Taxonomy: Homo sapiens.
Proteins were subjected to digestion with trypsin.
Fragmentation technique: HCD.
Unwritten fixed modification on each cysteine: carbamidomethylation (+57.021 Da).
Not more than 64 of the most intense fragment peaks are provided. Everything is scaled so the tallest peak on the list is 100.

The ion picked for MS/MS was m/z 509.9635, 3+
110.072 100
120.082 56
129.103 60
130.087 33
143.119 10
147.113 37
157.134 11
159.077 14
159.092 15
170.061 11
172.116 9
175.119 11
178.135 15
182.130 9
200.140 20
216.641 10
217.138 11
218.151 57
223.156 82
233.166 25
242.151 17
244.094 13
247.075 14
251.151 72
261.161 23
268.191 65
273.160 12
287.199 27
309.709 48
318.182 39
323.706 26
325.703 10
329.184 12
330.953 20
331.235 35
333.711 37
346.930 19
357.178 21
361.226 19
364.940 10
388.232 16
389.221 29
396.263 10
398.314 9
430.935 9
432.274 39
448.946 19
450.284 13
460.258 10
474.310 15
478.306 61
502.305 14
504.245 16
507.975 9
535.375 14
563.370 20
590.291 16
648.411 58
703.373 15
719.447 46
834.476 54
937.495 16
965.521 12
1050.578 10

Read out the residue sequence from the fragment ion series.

Since the precursor at m/z 509.9635 has charge 3+, its neutral mass is 1526.869 Da.

Stepping through the y ions from the C-terminus, beginning from water plus a proton (19.018):
y1 147.113: +128.095 = K
y2 218.151: +71.038 = A
y3 331.235: +113.084 = L/I
y4 478.306: +147.071 = F
y6 648.411: +170.105 = a gap (could be A + V, or G + L/I, in either order)
y7 719.447: +71.036 = A
y8 834.476: +115.029 = D
y9 965.521: +131.045 = M
Mass difference, last y ion to MH+: 562.35 = a gap, not read here

The b series goes from the N-terminus, and its starting value is a proton (1.007):
b2 251.151: +250.144 = a gap (could be H + L/I, in either order)
b4 450.284: +199.133 = a gap (could be A + K, in either order)
b5 563.370: +113.086 = L/I
b ion 937.495: +374.125 = a gap, not read here
b ion 1050.578: +113.083 = L/I

Between the cleavages of b 937.495 and y 648.411, by the precursor mass: 57.02 = G

Result: <250.144><199.133>LMDAGLFLAK, incomplete where a mass is shown. Each L may be isoleucine.

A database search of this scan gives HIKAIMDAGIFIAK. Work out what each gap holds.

- HI: calculated 250.143, observed 250.144
- KA: calculated 199.132, observed 199.133
Peptide mass: 1526.864 Da (calculated).

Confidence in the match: 99%
Assigned peaks:
147.11  y1
218.15  y2
331.24  y3
478.31  y4
648.41  y6
719.45  y7
834.48  y8
965.52  y9
251.15  b2
450.28  b4
563.37  b5
937.50  b9
1050.58  b10
129.10  y1-H2O
130.09  y1-NH3
200.14  y2-H2O
432.27  b4-H2O
216.64  b4-H2O(2+)
223.16  a2
535.38  a5
233.17  internal-IF-CO
242.15  internal-AGI
244.09  internal-DAG
247.08  internal-MD
261.16  internal-IF
318.18  internal-GIF
357.18  internal-DAGI
389.22  internal-AGIF
110.07  imm(H)
120.08  imm(F)